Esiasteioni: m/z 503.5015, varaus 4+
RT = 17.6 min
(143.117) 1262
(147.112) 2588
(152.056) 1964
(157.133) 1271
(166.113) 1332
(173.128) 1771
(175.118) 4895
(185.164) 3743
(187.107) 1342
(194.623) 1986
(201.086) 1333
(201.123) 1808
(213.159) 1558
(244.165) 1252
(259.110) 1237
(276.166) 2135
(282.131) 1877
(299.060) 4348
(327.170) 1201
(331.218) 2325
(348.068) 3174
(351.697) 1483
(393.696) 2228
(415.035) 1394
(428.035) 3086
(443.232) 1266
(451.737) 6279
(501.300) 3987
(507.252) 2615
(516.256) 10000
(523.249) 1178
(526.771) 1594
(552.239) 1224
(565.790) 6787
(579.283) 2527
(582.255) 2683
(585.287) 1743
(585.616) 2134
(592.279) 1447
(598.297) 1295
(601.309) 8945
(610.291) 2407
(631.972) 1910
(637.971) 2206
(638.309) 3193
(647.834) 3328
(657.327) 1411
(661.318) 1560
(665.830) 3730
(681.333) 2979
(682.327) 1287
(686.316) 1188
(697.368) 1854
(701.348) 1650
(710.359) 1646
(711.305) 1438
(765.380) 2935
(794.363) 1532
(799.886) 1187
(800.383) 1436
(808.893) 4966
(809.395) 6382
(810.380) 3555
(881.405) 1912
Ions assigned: 166.113 y2++, 173.128 a2, 175.118 y1, 201.086 int AE, 201.123 b2, 331.218 y2, 351.697 y5++, 443.232 y3-NH3, 451.737 y7++, 507.252 y8-H2O++, 516.256 y8++, 565.790 y9++, 585.287 y16+++, 585.616 y16+++ isotope, 592.279 b7-H2O, 601.309 y10++, 610.291 b7, 637.971 y18+++, 638.309 y18+++ isotope, 665.830 y11++, 681.333 b8, 701.348 y12++, 765.380 y14++, 799.886 y15-H2O++, 800.383 y15-NH3++, 808.893 y15++, 809.395 y15++ isotope, 881.405 b10
Proposed peptide: VTGHSGAAEAVEAEELERR
Reliability: 99%
Mods: none | Calculated mass: 2009.9766 Da | Precursor error: +0.1 ppm | Share of listed intensity explained: 56% | From protein: Ferrous iron transport protein A (CCNA_00748, A0A0H3C4I3) | Residues: 37-55 | Taxon: Caulobacter vibrioides | Neutral mass: 2009.977 Da | Residues the ladder does not order: G6-A7, A13-E14, E15-E17

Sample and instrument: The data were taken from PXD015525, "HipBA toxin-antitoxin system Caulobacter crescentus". Sample source (organism): Caulobacter vibrioides NA1000. Digested with trypsin. Run on Q Exactive, fragmented with HCD.